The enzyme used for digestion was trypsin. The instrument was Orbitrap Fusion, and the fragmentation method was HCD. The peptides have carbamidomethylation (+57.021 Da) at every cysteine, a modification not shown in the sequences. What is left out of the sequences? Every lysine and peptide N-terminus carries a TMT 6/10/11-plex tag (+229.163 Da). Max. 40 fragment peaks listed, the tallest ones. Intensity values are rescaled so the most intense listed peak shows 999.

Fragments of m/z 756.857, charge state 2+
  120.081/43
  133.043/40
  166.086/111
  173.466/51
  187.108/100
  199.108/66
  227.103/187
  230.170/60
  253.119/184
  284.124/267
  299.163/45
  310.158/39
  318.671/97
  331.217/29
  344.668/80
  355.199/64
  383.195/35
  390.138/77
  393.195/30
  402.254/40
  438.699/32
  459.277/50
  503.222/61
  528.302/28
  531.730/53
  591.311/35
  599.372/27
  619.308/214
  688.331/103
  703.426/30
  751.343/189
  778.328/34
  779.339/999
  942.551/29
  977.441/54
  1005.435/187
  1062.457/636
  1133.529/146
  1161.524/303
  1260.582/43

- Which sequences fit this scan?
  1) TAGCCPEGVVSF [0.99]

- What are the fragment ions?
  * 120.081 = F immonium
* 133.043 = C(cam) immonium
* 166.086 = y1
* 187.108 = int. VS
* 199.108 = int. PE-CO
* 227.103 = int. PE
* 230.170 = cleaved tag
* 253.119 = y2
* 284.124 = int. PEG
* 331.217 = b1
* 383.195 = int. PEGV
* 402.254 = b2
* 459.277 = b3
* 591.311 = a4
* 619.308 = b4
* 751.343 = a5
* 779.339 = b5
* 977.441 = a7
* 1005.435 = b7
* 1062.457 = b8
* 1133.529 = a9
* 1161.524 = b9
* 1260.582 = b10

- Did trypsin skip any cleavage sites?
  Missed cleavages: none.

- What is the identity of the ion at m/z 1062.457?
  m/z 1062.457: b8, the first 8 residues (TAGCCPEG), charge 1+.